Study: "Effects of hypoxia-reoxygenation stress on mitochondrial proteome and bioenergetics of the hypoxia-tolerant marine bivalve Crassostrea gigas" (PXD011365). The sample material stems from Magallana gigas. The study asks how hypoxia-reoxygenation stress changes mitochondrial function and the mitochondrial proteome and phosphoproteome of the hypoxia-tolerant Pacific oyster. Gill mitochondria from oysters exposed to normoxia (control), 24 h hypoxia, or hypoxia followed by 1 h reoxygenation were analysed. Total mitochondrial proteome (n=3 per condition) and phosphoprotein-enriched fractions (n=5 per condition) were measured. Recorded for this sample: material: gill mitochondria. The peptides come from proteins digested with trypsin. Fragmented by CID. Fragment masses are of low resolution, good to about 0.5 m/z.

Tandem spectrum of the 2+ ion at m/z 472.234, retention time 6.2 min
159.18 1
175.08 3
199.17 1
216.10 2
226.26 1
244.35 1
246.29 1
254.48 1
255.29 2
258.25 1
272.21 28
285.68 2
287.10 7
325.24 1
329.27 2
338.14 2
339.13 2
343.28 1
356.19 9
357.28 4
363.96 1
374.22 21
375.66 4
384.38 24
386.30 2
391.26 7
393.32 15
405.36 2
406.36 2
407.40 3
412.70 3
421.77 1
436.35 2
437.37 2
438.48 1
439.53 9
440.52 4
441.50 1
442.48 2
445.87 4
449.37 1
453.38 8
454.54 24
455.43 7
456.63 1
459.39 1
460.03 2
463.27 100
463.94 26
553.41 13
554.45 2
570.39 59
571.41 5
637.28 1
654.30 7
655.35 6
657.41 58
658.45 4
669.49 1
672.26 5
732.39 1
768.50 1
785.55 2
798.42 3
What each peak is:
175.08,y1
272.21,y2
386.30,y3
570.39,y5
285.68,y5++
657.41,y6
785.55,y7
393.32,y7++
287.10,b3
374.22,b4
672.26,b7
553.41,y5-NH3
384.38,y7-H2O++
356.19,b4-H2O
453.38,b5-H2O
654.30,b7-H2O
463.27,precursor-H2O++
554.45,y5-NH3 isotope
571.41,y5 isotope
658.45,y6 isotope
Possible identities:
  TGQSPSNPR - 99%
Mods: none
Calculated mass: 942.4519 Da
Residues the ladder does not order: T1-G2, P5-S6